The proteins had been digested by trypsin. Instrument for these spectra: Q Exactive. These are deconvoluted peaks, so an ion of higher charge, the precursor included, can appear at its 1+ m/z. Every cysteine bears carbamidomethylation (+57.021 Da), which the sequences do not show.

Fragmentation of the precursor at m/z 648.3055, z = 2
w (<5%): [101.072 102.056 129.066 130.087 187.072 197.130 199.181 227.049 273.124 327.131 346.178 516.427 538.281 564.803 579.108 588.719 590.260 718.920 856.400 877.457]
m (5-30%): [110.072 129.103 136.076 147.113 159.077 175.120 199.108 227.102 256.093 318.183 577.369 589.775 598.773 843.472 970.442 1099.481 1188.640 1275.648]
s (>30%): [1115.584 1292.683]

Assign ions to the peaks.
ion	m/z
y1 +R	175.120
y7	856.400
y8 +N	970.442
y9 +E	1099.481
y10++ +P	598.773
b2 +VP	197.130
y10-NH3++	590.260
imm. E	102.056
imm. Y	136.076

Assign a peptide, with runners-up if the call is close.
VPENGTCTVYR [firm]

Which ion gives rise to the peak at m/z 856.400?
m/z: 856.400 | Ion: y7 | Description: the last 7 residues (GTCTVYR), charge 1+

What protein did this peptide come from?
threonine--tRNA ligase (Tb05.28F8.150, Q57W54), residues 212 to 222.